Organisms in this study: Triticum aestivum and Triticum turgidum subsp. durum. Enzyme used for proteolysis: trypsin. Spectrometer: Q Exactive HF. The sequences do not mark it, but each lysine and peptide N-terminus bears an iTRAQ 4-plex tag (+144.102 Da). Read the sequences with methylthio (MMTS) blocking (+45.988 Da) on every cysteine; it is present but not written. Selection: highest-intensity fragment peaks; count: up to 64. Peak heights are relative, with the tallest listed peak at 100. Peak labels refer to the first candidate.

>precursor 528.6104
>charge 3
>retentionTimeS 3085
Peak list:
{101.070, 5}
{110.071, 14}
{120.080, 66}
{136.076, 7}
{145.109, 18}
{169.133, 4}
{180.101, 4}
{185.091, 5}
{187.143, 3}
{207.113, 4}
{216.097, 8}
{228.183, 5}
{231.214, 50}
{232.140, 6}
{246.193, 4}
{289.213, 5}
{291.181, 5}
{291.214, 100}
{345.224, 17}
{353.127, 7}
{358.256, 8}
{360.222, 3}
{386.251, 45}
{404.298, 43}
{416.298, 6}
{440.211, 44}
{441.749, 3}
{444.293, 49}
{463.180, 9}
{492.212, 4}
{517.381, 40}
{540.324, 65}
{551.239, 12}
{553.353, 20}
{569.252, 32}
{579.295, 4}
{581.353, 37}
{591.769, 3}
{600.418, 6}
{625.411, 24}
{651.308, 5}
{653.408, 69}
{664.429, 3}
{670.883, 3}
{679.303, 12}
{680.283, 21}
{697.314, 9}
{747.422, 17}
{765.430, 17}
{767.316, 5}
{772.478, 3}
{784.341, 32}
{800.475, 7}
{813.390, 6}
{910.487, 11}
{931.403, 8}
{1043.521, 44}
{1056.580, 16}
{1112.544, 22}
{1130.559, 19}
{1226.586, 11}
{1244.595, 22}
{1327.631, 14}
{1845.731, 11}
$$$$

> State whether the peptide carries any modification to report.
Nope.

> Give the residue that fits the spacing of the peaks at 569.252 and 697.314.
The spacing comes out at 128.062. That corresponds to glutamine (Q), residue mass 128.059.

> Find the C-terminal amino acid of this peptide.
Lysine, K.

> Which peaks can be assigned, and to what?
imm. Q 101.070, imm. F 120.080, tag ion 145.109, SQ internal 216.097, y1 291.214, a3 358.256, b3 386.251, y2 440.211, b5 540.324, y3-H2O 551.239, y3 569.252, a6 625.411, b6 653.408, y4-H2O 679.303, y4-NH3 680.283, y4 697.314, y5-NH3 767.316, a7 772.478, y5 784.341, b7 800.475, y6 931.403

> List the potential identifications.
IGAPGIFSQECK (confidence 99%)

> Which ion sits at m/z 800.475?
Assignment for m/z 800.475: b7, i.e. the first 7 residues (IGAPGIF), charge 1+.

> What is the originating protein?
Aspartic proteinase oryzasin-1 (TRITD_6Av1G214650, A0A9R0Y8Y2, Triticum turgidum), residues 311 to 322 (shared; other genes: 4).

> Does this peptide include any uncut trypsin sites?
None present.